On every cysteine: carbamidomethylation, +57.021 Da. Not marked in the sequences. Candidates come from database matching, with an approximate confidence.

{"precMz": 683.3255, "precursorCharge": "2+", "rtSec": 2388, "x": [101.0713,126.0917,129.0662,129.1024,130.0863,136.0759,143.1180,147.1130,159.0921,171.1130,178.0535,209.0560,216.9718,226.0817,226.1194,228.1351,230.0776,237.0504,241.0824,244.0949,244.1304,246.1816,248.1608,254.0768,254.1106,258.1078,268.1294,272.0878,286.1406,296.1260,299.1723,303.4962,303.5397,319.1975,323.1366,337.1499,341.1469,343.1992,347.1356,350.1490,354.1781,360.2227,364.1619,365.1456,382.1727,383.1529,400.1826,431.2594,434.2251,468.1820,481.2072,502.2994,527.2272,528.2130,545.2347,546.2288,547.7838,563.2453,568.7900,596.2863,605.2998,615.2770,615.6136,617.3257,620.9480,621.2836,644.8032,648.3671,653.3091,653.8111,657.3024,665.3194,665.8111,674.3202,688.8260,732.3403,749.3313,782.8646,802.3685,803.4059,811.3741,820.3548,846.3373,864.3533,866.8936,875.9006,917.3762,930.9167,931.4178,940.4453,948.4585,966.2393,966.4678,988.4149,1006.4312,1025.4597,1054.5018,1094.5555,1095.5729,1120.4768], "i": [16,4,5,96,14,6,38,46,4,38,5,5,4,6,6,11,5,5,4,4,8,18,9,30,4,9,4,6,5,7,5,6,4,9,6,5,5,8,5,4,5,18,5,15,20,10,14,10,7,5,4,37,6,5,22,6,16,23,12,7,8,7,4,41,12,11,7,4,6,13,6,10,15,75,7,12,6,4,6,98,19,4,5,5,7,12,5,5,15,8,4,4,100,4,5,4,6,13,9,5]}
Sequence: (ac)-NDKYWDAANVK
Reliability: probable
Mods: acetylation on the N-terminus; Formula: C61H88N16O20; Precursor mass error: +0.3 ppm; Explained intensity: 61%; Bonds covered: 10 of 10; Source protein: Peptide ABC transporter substrate-binding protein (KB449_21935, A0ABT6TL90); Location: 256-266; Measured neutral mass: 1364.636 Da; Stretches of unproven order: none
What each peak is: 147.1130 -> y(1); 246.1816 -> y(2); 360.2227 -> y(3); 431.2594 -> y(4); 502.2994 -> y(5); 617.3257 -> y(6); 803.4059 -> y(7); 966.4678 -> y(8); 1094.5555 -> y(9); 547.7838 -> y(9)++; 605.2998 -> y(10)++; 272.0878 -> b(2); 400.1826 -> b(3); 563.2453 -> b(4); 749.3313 -> b(5); 864.3533 -> b(6); 1006.4312 -> b(8); 1120.4768 -> b(9); 129.1024 -> y(1)-H2O; 130.0863 -> y(1)-NH3; 343.1992 -> y(3)-NH3; 948.4585 -> y(8)-H2O; 254.0768 -> b(2)-H2O; 382.1727 -> b(3)-H2O; 383.1529 -> b(3)-NH3; 545.2347 -> b(4)-H2O; 846.3373 -> b(6)-H2O; 917.3762 -> b(7)-H2O; 988.4149 -> b(8)-H2O; 129.0662 -> a(1); 244.0949 -> a(2); 674.3202 -> parent-H2O++; 244.1304 -> int. DK; 258.1078 -> int. DAA; 350.1490 -> int. YW; 136.0759 -> immonium Y; 159.0921 -> immonium W

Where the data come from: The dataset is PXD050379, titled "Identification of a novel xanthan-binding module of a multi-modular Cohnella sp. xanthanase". The sample under study is from Cohnella sp. Sample details: strain: 56 VKM B-36720; genome: JAZDQE000000000; material: culture supernatant (secretome); extract: in-gel tryptic digest. Proteolysis was carried out with trypsin. Fragmentation was carried out by HCD, with Q Exactive HF as the instrument.